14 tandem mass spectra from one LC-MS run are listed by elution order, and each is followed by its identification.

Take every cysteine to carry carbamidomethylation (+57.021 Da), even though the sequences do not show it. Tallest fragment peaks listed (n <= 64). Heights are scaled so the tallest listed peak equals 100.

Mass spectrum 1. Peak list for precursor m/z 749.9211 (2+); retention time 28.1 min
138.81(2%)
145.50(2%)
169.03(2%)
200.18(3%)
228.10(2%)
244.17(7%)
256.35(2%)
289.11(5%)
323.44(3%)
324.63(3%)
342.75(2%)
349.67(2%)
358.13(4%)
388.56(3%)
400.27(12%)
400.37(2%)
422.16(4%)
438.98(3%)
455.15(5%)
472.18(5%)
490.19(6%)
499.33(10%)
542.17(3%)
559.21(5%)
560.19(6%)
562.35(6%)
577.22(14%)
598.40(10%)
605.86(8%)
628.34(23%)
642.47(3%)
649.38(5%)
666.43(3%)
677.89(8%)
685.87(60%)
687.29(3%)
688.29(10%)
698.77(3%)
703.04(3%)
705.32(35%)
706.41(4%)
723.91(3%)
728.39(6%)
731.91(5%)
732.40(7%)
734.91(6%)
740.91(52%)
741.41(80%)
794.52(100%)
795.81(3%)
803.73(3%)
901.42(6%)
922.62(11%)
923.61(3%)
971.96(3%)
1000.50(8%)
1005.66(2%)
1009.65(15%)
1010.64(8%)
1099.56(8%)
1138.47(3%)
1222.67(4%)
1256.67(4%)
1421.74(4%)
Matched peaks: y2 (244.17) | b4 (289.11) | b5-H2O (358.13) | y3 (400.27) | b6-H2O (472.18) | b6 (490.19) | y4 (499.33) | b7-H2O (559.21) | b7-NH3 (560.19) | y10++ (562.35) | b7 (577.22) | y5 (598.40) | y11++ (605.86) | b13++ (628.34) | y12++ (649.38) | y13++ (677.89) | b8-H2O (687.29) | b8-NH3 (688.29) | b8 (705.32) | y14++ (706.41) | p-H2O++ (740.91) | p-NH3++ (741.41) | y7 (794.52) | y8 (922.62) | b11 (1000.50) | y9 (1009.65) | b12 (1099.56)
Ranking: {"SGGSSNSKPVVVRPK": "near certain, 99%"}
Mods: none
Precursor mass error: +0.9 ppm
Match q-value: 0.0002
Species: Schizosaccharomyces pombe

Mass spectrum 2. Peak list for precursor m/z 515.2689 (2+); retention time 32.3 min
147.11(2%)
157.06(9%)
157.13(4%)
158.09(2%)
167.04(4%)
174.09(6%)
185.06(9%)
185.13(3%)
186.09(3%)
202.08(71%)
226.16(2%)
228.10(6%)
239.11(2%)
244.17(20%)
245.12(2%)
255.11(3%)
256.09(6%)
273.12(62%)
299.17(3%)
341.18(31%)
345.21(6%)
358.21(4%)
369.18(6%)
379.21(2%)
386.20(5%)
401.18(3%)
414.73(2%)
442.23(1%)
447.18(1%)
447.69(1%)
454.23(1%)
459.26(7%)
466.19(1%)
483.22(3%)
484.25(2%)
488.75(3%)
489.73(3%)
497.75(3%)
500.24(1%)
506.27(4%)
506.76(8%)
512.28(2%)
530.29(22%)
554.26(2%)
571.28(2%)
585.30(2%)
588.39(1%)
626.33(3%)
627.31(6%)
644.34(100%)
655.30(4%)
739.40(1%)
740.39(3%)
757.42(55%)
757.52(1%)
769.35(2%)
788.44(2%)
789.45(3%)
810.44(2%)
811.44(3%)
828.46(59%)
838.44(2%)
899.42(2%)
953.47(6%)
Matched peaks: y1 (147.11) | int. AL-CO (157.13) | int. NA-CO (158.09) | a2 (174.09) | b2-NH3 (185.06) | int. AL (185.13) | int. NA (186.09) | b2 (202.08) | y2-H2O (226.16) | y2 (244.17) | a3 (245.12) | b3-H2O (255.11) | b3-NH3 (256.09) | b3 (273.12) | int. NAL (299.17) | y3 (345.21) | a4 (358.21) | b4-NH3 (369.18) | y7++ (379.21) | b4 (386.20) | int. NANT (401.18) | y8++ (414.73) | y4-NH3 (442.23) | y4 (459.26) | b5-NH3 (483.22) | b5 (500.24) | p-H2O++ (506.27) | p-NH3++ (506.76) | y5-H2O (512.28) | y5 (530.29) | b6-NH3 (554.26) | b6 (571.28) | y6-H2O (626.33) | y6-NH3 (627.31) | y6 (644.34) | y7-H2O (739.40) | y7-NH3 (740.39) | y7 (757.42) | b8-NH3 (769.35) | y8-H2O (810.44) | y8 (828.46)
Ranking: {"SNALNANTPK": "near certain, 99%"}
Mods: none
Precursor mass error: -1.8 ppm
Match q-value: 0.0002
Species: Schizosaccharomyces pombe

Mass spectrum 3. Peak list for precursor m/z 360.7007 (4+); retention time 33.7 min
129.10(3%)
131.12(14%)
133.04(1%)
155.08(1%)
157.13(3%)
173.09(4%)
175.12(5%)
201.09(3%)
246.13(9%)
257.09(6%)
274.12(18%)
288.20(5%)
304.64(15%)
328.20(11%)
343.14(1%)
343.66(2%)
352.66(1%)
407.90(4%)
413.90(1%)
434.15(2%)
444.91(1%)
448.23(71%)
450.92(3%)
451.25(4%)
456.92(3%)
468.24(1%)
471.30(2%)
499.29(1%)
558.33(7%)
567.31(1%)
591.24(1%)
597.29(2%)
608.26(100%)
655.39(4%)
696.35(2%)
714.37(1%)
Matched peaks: y1-H2O (129.10) | a2 (173.09) | b2 (201.09) | y6++ (328.20) | y11+++ (413.90) | y12+++ (456.92) | y4 (471.30) | y9++ (499.29) | y5 (558.33) | y6 (655.39)
Ranking: {"AEELKDVPSARPK": "very likely, 90%"}
Mods: none
Precursor mass error: -3.0 ppm
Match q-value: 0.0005
Species: Schizosaccharomyces pombe

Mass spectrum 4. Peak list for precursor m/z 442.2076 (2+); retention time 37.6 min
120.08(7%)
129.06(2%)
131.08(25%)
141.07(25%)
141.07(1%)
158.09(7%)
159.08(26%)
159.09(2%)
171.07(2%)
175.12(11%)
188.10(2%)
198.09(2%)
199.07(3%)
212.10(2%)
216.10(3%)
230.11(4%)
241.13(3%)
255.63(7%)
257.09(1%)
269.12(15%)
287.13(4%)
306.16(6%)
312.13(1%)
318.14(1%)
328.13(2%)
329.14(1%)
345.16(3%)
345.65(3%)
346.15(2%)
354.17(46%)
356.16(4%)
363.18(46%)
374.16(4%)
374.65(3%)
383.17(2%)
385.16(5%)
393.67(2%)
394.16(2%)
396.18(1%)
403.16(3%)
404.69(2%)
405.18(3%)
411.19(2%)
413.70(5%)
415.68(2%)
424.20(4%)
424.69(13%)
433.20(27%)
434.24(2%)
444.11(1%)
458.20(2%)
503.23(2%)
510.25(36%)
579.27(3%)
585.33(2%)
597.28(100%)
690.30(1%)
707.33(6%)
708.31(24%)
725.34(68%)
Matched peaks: imm(F) (120.08) | a2 (131.08) | b2-H2O (141.07) | y1-NH3 (158.09) | b2 (159.08) | y1 (175.12) | int. QS-CO (188.10) | int. QS-H2O (198.09) | int. TQ-H2O (212.10) | int. QS (216.10) | int. TQ (230.11) | y4++ (255.63) | b3-H2O (269.12) | b3 (287.13) | y2 (306.16) | y6-H2O++ (354.17) | b4-H2O (356.16) | y3 (363.18) | b4 (374.16) | y7-H2O++ (404.69) | y7-NH3++ (405.18) | y7++ (413.70) | p-H2O++ (433.20) | b5-H2O (503.23) | y4 (510.25) | y5-H2O (579.27) | y5 (597.28) | y6-H2O (707.33) | y6-NH3 (708.31) | y6 (725.34)
Ranking: {"GTQSFGMR": "near certain, 99%"}
Mods: none
Precursor mass error: -1.3 ppm
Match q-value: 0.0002

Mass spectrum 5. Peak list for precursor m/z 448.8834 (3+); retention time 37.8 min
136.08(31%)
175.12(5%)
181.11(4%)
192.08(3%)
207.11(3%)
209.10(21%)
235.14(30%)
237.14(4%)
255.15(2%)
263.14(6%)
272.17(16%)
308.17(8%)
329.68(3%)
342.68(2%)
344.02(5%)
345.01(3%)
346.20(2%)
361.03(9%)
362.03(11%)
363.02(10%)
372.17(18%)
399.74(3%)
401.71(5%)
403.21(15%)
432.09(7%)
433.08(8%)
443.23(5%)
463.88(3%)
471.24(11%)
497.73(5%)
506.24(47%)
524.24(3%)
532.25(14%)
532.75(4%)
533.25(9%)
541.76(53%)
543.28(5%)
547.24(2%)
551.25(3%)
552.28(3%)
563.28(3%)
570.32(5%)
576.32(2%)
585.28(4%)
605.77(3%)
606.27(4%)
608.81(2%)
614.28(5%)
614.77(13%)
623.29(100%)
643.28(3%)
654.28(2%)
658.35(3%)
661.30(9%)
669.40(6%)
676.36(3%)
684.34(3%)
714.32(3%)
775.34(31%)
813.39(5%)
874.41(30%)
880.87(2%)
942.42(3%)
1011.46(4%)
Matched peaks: imm(Y) (136.08) | y1 (175.12) | int. AH-CO (181.11) | int. AH (209.10) | a2 (235.14) | int. HV (237.14) | y2-NH3 (255.15) | b2 (263.14) | y2 (272.17) | int. AHV (308.17) | b6++ (342.68) | int. YAH (372.17) | y3 (403.21) | b4 (471.24) | y8-NH3++ (497.73) | y8++ (506.24) | y4 (532.25) | y9-H2O++ (532.75) | y9++ (541.76) | y10-H2O++ (614.28) | y10-NH3++ (614.77) | y10++ (623.29) | y5-H2O (643.28) | y5 (661.30) | b6 (684.34) | y6 (775.34) | b7 (813.39) | y7 (874.41)
Ranking: {"VYAHVNEEMPR": "near certain, 99%"}
Mods: none
Precursor mass error: -0.6 ppm
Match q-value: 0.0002
Species: Schizosaccharomyces pombe

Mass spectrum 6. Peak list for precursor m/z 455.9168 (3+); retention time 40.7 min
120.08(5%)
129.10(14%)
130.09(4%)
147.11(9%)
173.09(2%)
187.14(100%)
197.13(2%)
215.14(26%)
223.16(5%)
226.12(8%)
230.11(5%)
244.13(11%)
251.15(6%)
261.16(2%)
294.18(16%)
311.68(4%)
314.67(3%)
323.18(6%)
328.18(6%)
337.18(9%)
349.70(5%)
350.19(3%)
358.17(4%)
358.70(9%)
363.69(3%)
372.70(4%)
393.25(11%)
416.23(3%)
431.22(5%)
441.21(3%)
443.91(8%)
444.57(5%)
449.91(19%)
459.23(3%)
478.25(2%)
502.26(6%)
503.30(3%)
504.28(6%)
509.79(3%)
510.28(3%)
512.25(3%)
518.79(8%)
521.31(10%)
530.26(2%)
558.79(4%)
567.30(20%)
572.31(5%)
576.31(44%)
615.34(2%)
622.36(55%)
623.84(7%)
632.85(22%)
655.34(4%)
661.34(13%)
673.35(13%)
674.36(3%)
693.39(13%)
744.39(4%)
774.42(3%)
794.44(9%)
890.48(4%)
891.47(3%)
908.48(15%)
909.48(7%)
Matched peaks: imm(F) (120.08) | y1-H2O (129.10) | y1-NH3 (130.09) | y1 (147.11) | int. TA (173.09) | a2 (187.14) | y3++ (197.13) | b2 (215.14) | int. TQ (230.11) | int. DK (244.13) | y4++ (261.16) | y2 (294.18) | y5++ (311.68) | b6-H2O++ (328.18) | b6++ (337.18) | int. DKN (358.17) | b7-H2O++ (363.69) | b7++ (372.70) | y3 (393.25) | p-H2O+++ (449.91) | b9-H2O++ (478.25) | y4-NH3 (504.28) | y9-H2O++ (509.79) | y9-NH3++ (510.28) | y9++ (518.79) | y4 (521.31) | y10-H2O++ (567.30) | b5 (572.31) | y10++ (576.31) | y5 (622.36) | y11-H2O++ (623.84) | y11++ (632.85) | b6-H2O (655.34) | b6 (673.35) | y6 (693.39) | b7 (744.39) | y7 (794.44) | y8-H2O (890.48) | y8 (908.48)
Ranking: {"TLDKNTATQVFK": "near certain, 99%"}
Mods: none
Precursor mass error: -1.0 ppm
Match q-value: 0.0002
Species: Schizosaccharomyces pombe

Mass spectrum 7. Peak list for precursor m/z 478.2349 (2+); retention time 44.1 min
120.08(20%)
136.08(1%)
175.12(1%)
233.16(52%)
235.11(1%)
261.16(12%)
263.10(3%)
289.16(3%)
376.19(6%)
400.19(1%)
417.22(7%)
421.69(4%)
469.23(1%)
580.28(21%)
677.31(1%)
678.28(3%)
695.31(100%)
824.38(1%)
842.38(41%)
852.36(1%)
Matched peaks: imm(F) (120.08) | imm(Y) (136.08) | y1 (175.12) | a2 (233.16) | int. FD-CO (235.11) | b2 (261.16) | int. FD (263.10) | y2 (289.16) | b3 (376.19) | y3-NH3 (400.19) | y3 (417.22) | y6++ (421.69) | p-H2O++ (469.23) | y4 (580.28) | y5-NH3 (678.28) | y5 (695.31) | y6 (842.38)
Ranking: {"LFDYQNR": "near certain, 99%"}
Mods: none
Precursor mass error: -0.7 ppm
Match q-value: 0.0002
Species: Schizosaccharomyces pombe

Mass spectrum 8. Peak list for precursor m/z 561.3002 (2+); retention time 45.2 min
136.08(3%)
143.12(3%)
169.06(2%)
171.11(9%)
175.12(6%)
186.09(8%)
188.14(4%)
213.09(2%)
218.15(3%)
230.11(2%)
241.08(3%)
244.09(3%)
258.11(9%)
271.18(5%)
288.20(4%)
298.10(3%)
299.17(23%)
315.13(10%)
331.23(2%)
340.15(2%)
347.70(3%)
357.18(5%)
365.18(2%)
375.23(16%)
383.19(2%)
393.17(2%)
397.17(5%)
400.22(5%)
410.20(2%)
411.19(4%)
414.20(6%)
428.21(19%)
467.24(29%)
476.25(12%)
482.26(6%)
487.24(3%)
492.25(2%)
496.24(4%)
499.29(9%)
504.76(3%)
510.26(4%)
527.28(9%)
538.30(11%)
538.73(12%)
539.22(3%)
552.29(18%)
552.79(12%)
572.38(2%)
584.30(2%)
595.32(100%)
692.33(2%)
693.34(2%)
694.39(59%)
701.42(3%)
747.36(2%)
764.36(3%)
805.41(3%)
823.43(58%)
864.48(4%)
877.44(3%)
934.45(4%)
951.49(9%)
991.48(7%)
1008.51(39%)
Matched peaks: imm(Y) (136.08) | a2 (143.12) | b2 (171.11) | y1 (175.12) | int. GQ (186.09) | int. QE-CO (230.11) | int. QE (258.11) | a3 (271.18) | y2 (288.20) | b3 (299.17) | int. GQE (315.13) | y6++ (347.70) | int. QEV (357.18) | y3 (375.23) | a4 (400.22) | b4-H2O (410.20) | b4-NH3 (411.19) | int. GQEV (414.20) | b4 (428.21) | y8-H2O++ (467.24) | y8++ (476.25) | y9-NH3++ (496.24) | a5 (499.29) | y9++ (504.76) | b5-NH3 (510.26) | b5 (527.28) | y4 (538.30) | p-H2O++ (552.29) | p-NH3++ (552.79) | b6 (584.30) | y5 (595.32) | y6 (694.39) | b7 (747.36) | y7 (823.43) | y8-NH3 (934.45) | y8 (951.49) | y9-NH3 (991.48) | y9 (1008.51)
Ranking: {"LGQEVGYSIR": "near certain, 99%"}
Mods: none
Precursor mass error: -1.6 ppm
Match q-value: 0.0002
Species: Schizosaccharomyces pombe

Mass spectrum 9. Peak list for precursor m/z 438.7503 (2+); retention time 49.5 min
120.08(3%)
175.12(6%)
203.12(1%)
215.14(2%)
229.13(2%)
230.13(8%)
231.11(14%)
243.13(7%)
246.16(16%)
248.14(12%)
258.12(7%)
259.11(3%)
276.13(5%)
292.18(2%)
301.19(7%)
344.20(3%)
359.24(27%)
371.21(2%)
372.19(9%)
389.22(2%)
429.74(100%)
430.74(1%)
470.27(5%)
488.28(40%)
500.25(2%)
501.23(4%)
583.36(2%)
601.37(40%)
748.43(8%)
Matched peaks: imm(F) (120.08) | y1 (175.12) | int. LE-CO (215.14) | y2-NH3 (229.13) | int. LE (243.13) | y2 (246.16) | a2 (248.14) | b2-H2O (258.12) | b2-NH3 (259.11) | b2 (276.13) | y5-H2O++ (292.18) | y5++ (301.19) | y3 (359.24) | b3-H2O (371.21) | b3-NH3 (372.19) | b3 (389.22) | p-H2O++ (429.74) | y4-H2O (470.27) | y4 (488.28) | b4-H2O (500.25) | b4-NH3 (501.23) | y5-H2O (583.36) | y5 (601.37) | y6 (748.43)
Ranking: {"QFLEIAR": "near certain, 99%"}
Mods: none
Precursor mass error: -0.5 ppm
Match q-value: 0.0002
Species: Schizosaccharomyces pombe

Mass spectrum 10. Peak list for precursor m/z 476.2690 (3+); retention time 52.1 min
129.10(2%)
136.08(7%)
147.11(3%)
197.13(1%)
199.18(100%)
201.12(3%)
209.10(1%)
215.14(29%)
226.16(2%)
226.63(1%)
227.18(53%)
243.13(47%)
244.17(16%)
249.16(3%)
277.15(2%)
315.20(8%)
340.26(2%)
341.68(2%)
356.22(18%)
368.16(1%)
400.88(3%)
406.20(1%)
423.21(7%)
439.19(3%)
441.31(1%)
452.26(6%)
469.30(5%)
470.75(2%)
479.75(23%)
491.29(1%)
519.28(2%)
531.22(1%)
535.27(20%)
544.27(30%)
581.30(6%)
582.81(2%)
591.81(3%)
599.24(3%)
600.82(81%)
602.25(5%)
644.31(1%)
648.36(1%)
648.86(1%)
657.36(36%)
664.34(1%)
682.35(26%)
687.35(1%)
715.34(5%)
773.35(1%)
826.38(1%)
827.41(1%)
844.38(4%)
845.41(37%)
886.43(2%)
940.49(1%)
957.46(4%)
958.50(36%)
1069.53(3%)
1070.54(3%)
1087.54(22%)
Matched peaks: y1-H2O (129.10) | imm(Y) (136.08) | y1 (147.11) | a2 (199.18) | int. HA (209.10) | int. IE-CO (215.14) | y2-H2O (226.16) | y4++ (226.63) | b2 (227.18) | int. IE (243.13) | y2 (244.17) | int. LY-CO (249.16) | int. LY (277.15) | y3 (315.20) | b3 (340.26) | y6++ (341.68) | int. LIE (356.22) | int. TEH (368.16) | y10+++ (400.88) | int. ELY (406.20) | y7++ (423.21) | int. TEHA (439.19) | a4 (441.31) | y4 (452.26) | b4 (469.30) | y8-H2O++ (470.75) | y8++ (479.75) | int. IELY (519.28) | int. YTEH (531.22) | y9-H2O++ (535.27) | y9++ (544.27) | y5 (581.30) | y10-H2O++ (591.81) | y10++ (600.82) | y11-H2O++ (648.36) | y11-H2O++ M+1 (648.86) | y11++ (657.36) | y6-H2O (664.34) | y6 (682.35) | y7-H2O (827.41) | y7 (845.41) | y8-H2O (940.49) | y8 (958.50) | y9-H2O (1069.53) | y9 (1087.54)
Ranking: {"ILIELYTEHAPK": "near certain, 99%"}
Mods: none
Precursor mass error: -1.1 ppm
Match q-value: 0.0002
Species: Schizosaccharomyces pombe

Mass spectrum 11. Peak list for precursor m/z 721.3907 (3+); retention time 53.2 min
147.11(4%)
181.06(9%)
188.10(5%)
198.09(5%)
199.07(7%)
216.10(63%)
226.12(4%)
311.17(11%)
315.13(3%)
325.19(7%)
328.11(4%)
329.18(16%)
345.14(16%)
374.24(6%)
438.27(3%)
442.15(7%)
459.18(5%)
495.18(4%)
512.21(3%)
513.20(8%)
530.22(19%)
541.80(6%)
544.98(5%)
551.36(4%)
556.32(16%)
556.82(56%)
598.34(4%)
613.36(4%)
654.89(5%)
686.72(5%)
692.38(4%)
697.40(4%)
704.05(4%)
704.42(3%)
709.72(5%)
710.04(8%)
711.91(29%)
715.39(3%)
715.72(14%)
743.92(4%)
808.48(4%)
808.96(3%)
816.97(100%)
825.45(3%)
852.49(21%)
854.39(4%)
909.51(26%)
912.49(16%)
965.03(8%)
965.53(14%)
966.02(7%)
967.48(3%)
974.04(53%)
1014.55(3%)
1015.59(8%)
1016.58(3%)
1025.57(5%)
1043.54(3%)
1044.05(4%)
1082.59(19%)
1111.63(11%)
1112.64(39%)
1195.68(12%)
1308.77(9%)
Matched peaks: y1 (147.11) | a2 (188.10) | b2-H2O (198.09) | b2-NH3 (199.07) | b2 (216.10) | int. PQ (226.12) | int. ISQ-H2O (311.17) | int. ENA (315.13) | int. PQV (325.19) | b3-NH3 (328.11) | int. ISQ (329.18) | b3 (345.14) | y3 (374.24) | int. PQVL (438.27) | b4-NH3 (442.15) | b4 (459.18) | b5-H2O (512.21) | b5-NH3 (513.20) | b5 (530.22) | y10++ (541.80) | int. PQVLL (551.36) | y11++ (598.34) | y12++ (654.89) | y19+++ (692.38) | y6 (697.40) | y13++ (704.42) | p-H2O+++ (715.39) | p-NH3+++ (715.72) | y15++ (816.97) | y7 (825.45) | y16++ (852.49) | b8 (854.39) | y17++ (909.51) | y8 (912.49) | y18-H2O++ (965.03) | y18-NH3++ (965.53) | b9 (967.48) | y18++ (974.04) | y9 (1025.57) | y10 (1082.59) | y11 (1195.68) | y12 (1308.77)
Ranking: {"SQENAPQVLLGISQSHVQVK": "near certain, 99%"}
Mods: none
Precursor mass error: +0.5 ppm
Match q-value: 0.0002
Species: Schizosaccharomyces pombe

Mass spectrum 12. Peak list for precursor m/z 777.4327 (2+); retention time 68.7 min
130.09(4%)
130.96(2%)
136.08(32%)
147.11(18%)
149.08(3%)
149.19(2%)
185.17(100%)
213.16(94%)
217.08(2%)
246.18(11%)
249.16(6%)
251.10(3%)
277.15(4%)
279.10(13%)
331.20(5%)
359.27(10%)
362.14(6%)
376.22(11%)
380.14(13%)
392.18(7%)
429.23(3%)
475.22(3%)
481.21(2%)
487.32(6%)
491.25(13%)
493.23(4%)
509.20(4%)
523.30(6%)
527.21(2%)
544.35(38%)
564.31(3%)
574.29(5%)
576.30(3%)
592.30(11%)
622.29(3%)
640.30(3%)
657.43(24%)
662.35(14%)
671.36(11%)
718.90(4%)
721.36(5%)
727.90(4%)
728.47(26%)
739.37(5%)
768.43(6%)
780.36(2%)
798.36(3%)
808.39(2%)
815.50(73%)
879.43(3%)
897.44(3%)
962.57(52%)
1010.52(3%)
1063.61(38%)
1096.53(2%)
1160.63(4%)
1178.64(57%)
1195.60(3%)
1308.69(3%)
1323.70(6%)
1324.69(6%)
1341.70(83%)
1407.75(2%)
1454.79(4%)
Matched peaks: y1-NH3 (130.09) | imm(Y) (136.08) | y1 (147.11) | a2 (185.17) | b2 (213.16) | int. DT (217.08) | y2 (246.18) | int. LY-CO (249.16) | int. YD-CO (251.10) | int. LY (277.15) | int. YD (279.10) | y3 (359.27) | int. YDT-H2O (362.14) | b3 (376.22) | int. YDT (380.14) | int. LYD (392.18) | y4 (487.32) | b4 (491.25) | int. LYDT (493.23) | y10-H2O++ (523.30) | int. YDTF (527.21) | y5 (544.35) | a5 (564.31) | b5-H2O (574.29) | b5 (592.30) | y6 (657.43) | y12-H2O++ (662.35) | y12++ (671.36) | y13-H2O++ (718.90) | b6-H2O (721.36) | y13++ (727.90) | y7 (728.47) | b6 (739.37) | p-H2O++ (768.43) | b7-H2O (808.39) | y8 (815.50) | b8-H2O (879.43) | b8 (897.44) | y9 (962.57) | b9 (1010.52) | y10 (1063.61) | y11-H2O (1160.63) | y11 (1178.64) | b11 (1195.60) | b12 (1308.69) | y12-H2O (1323.70) | y12-H2O M+1 (1324.69) | y12 (1341.70) | b13 (1407.75) | y13 (1454.79)
Ranking: {"VLYDTFSALGQLVK": "near certain, 99%"}
Mods: none
Precursor mass error: +0.5 ppm
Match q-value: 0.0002
Species: Schizosaccharomyces pombe

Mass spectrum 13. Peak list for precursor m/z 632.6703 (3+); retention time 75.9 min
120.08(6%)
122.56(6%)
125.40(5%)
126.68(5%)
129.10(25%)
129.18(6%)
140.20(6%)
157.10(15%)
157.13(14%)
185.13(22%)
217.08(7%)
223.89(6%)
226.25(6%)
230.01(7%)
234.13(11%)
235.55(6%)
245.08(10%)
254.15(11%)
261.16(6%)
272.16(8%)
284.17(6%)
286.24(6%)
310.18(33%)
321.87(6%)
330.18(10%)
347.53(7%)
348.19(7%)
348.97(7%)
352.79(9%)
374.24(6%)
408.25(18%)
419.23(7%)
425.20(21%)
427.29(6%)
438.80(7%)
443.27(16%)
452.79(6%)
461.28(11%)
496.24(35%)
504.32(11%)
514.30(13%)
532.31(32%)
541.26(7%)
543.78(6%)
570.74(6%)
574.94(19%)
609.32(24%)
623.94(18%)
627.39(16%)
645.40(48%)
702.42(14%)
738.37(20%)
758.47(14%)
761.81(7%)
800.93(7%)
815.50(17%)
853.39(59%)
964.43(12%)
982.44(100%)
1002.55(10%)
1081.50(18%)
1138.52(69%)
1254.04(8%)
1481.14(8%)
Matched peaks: imm(F) (120.08) | y1-H2O (129.10) | int. GV (157.10) | a2 (157.13) | b2 (185.13) | int. ED-CO (217.08) | int. ED (245.08) | b3-H2O (254.15) | int. LF (261.16) | b3 (272.16) | y2 (310.18) | int. SLF-H2O (330.18) | int. SLF (348.19) | int. LFL (374.24) | int. ASLF (419.23) | y3 (425.20) | int. SLFL (461.28) | y4 (496.24) | a5 (504.32) | b5-H2O (514.30) | b5 (532.31) | y9++ (541.26) | y5 (609.32) | b6-H2O (627.39) | b6 (645.40) | y6 (738.37) | b7 (758.47) | b8 (815.50) | y7 (853.39) | y8-H2O (964.43) | y8 (982.44) | y9 (1081.50) | y10 (1138.52)
Ranking: {"IASLFLIGVEDELADYK": "near certain, 99%"}
Mods: none
Precursor mass error: -2.0 ppm
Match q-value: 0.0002
Species: Schizosaccharomyces pombe

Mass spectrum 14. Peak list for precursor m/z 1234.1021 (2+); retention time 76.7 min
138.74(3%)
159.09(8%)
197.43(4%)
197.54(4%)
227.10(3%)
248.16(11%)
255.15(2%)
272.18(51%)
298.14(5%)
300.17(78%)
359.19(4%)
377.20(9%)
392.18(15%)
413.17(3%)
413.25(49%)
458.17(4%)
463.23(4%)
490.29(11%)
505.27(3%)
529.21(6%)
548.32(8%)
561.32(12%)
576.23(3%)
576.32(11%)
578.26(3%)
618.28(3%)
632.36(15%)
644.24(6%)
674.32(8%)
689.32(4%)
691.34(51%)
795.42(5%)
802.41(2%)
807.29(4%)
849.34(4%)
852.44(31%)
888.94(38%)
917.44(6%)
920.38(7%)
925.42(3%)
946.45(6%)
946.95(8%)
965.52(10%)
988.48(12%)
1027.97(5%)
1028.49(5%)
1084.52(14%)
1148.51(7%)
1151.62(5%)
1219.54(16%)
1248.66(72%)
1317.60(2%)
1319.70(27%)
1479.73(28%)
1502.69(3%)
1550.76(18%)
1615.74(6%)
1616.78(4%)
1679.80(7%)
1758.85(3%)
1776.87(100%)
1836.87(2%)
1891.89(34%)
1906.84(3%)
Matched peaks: imm(W) (159.09) | int. PE (227.10) | y2 (248.16) | a2 (272.18) | int. PEA (298.14) | b2 (300.17) | y3-H2O (359.19) | y3 (377.20) | int. LYD (392.18) | b3 (413.25) | y4 (490.29) | int. ILYD (505.27) | int. PEACA (529.21) | a4 (548.32) | y5 (561.32) | b4 (576.32) | y6 (632.36) | b5 (691.34) | y7 (795.42) | y8 (852.44) | y16++ (888.94) | b7 (917.44) | y17++ (946.45) | y17++ M+1 (946.95) | y9 (965.52) | b8 (988.48) | y18++ (1027.97) | y19++ (1084.52) | b9 (1148.51) | y10 (1151.62) | b10 (1219.54) | y11 (1248.66) | y12 (1319.70) | y13 (1479.73) | b12 (1502.69) | y14 (1550.76) | y15 (1679.80) | y16-H2O (1758.85) | y16 (1776.87) | y17 (1891.89)
Ranking: {"WILYDPEACAPWLGYAALETK": "near certain, 99%"}
Mods: only the fixed ones
Precursor mass error: -1.3 ppm
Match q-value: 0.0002
Species: Schizosaccharomyces pombe

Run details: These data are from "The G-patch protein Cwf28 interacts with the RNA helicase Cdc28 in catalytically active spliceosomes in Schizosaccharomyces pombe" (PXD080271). The sample originates from Schizosaccharomyces pombe. The study asks which proteins associate with the essential fission yeast G-patch protein Cwf28, to place it within the spliceosome. Native Cwf28-containing complexes were isolated by tandem affinity purification from a TAP-tagged strain and identified by LC-MS/MS. Two biological replicates were each measured in technical duplicate, with no control pulldown. Experimental condition: strain: h- cwf28-TAP::KanMX4; genotype: Cwf28 C-terminally TAP-tagged; material: tandem affinity purification eluate from cells; treatment: bait: Cwf28-TAP; medium: YE + 5S, 32 °C; extract: tandem affinity purification, tryptic digest. Proteins were proteolysed with trypsin. Recorded with HCD fragmentation (instrument: LTQ Orbitrap Elite).